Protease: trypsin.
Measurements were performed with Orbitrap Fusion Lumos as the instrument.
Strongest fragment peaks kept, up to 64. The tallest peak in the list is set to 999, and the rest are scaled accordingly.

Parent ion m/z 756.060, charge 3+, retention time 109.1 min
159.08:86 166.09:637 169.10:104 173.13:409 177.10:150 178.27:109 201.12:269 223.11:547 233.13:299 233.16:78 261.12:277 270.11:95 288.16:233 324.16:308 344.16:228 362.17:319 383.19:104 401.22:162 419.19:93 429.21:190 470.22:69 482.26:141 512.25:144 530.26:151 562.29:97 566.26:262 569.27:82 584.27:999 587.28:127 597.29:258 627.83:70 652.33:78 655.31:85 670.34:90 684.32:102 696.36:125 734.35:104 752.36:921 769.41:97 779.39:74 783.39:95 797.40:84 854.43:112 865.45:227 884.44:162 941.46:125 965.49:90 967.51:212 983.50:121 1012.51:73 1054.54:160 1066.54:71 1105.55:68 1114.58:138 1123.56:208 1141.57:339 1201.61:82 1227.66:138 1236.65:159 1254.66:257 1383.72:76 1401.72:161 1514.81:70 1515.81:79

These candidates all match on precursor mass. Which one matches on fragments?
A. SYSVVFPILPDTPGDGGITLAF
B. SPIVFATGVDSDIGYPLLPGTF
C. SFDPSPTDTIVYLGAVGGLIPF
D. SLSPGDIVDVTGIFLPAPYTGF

D (SLSPGDIVDVTGIFLPAPYTGF). A count of matched b and y ions gives 1 for A, 2 for B, 1 for C and 18 for D.

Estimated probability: 99%
Annotation:
int. TG	159.08
y1	166.09
int. PA	169.10
a2	173.13
b2	201.12
y2	223.11
int. PY-28	233.13
int. PY	261.12
int. PGD	270.11
b3	288.16
y3	324.16
int. PYT-18	344.16
int. PYT	362.17
int. PGDI	383.19
int. PYTG	419.19
int. PAPY	429.21
int. PGDIV	482.26
int. PAPYT	530.26
y5-18	566.26
y5	584.27
int. PAPYTG	587.28
int. PGDIVD	597.29
b7-18	652.33
y6	655.31
b7	670.34
y7-18	734.35
y7	752.36
b8	769.41
y8	865.45
b9	884.44
b10-18	965.49
b10	983.50
y9	1012.51
b11-18	1066.54
b12-18	1123.56
b12	1141.57
b13-18	1236.65
b13	1254.66
b14-18	1383.72
b14	1401.72
b15	1514.81
b15+i	1515.81